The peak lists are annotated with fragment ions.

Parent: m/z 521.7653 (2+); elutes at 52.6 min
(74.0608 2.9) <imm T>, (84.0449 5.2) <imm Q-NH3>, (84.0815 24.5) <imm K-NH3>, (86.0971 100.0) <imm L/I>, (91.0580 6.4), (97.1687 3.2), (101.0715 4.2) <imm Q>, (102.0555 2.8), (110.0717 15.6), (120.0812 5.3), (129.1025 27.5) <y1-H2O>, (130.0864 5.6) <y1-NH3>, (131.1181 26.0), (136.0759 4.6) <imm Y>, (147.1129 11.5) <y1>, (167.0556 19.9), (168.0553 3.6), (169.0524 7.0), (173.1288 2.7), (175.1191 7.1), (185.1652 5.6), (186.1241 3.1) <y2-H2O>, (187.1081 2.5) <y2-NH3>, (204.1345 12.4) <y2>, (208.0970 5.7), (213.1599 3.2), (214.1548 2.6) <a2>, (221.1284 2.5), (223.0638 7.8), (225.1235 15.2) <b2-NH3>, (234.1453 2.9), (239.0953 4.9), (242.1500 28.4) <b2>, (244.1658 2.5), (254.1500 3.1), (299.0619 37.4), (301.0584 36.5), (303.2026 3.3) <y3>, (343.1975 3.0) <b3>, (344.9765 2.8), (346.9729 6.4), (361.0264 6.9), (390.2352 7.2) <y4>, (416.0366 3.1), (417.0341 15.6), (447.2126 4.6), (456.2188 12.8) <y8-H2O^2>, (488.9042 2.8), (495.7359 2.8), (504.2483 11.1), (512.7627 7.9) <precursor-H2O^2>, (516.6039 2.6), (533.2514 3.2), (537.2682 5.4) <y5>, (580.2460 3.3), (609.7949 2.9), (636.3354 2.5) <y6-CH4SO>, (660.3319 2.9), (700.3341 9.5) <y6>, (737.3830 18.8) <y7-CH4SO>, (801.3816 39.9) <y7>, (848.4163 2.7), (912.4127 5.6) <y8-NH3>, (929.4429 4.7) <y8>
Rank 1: LQTYM(+15.99)SVGK
Est. probability: 99%
Modifications: oxidation on M5; Formula: C45H75N11O15S; Calculated mass: 1041.5165 Da; Precursor error: -0.4 ppm; Share of listed intensity explained: 57%; Bond coverage: 8 of 8; Protein: Membrane-associated protein Hem (Hem, P55162); Protein positions: 493-501; Taxon: Drosophila melanogaster; Measured neutral mass: 1041.516 Da

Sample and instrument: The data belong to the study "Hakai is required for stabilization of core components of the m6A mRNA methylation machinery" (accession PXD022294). Sample origin: Drosophila melanogaster. Conditions of this sample: strain: S2R+; material: cells; genotype: control knockdown (lacZ dsRNA). Digested with trypsin. Fragmentation: HCD; instrument: Q Exactive Plus.